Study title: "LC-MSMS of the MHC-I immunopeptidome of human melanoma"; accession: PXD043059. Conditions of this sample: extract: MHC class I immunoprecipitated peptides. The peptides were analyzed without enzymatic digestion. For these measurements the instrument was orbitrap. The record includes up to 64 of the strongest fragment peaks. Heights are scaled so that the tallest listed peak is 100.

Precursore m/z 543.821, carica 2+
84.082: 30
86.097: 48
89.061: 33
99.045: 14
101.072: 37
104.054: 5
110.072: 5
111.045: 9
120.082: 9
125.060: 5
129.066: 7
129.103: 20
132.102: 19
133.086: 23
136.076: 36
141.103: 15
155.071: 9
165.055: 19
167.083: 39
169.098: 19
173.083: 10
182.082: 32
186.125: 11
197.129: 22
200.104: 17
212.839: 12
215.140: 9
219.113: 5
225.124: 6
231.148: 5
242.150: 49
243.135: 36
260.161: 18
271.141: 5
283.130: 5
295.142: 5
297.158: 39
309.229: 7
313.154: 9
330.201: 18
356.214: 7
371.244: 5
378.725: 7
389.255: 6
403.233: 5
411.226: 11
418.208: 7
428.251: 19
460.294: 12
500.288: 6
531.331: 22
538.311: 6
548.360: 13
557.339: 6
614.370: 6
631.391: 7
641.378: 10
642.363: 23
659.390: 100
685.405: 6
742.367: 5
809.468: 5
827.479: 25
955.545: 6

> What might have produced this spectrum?
KLFAAQPAQL (confidence 99%)

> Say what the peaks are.
132.102  y1 +L
260.161  y2 +Q
428.251  y4 +PA
389.255  b3 +KLF
460.294  b4 +A
531.331  b5 +A
659.390  b6 +Q
330.201  b6++
378.725  b7++ +P
827.479  b8 +A
955.545  b9 +Q
242.150  y2-H2O
243.135  y2-NH3
411.226  y4-NH3
371.244  b3-H2O
641.378  b6-H2O
642.363  b6-NH3
809.468  b8-H2O
631.391  a6
271.141  internal-AAQ
297.158  internal-AQP
403.233  internal-LFAA
418.208  internal-FAAQ
84.082  Imm-K-NH3
86.097  Imm-L/I
101.072  Imm-Q
120.082  Imm-F

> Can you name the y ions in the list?
y1, y2 and y4.

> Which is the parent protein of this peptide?
Pleckstrin homology domain-containing family H member 1 (PLEKHH1, Q9ULM0), residues 1228 to 1237.

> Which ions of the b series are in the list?
b3, b4, b5, b6, b7, b8 and b9.

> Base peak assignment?
m/z 659.390: b6, the first 6 residues (KLFAAQ), charge 1+.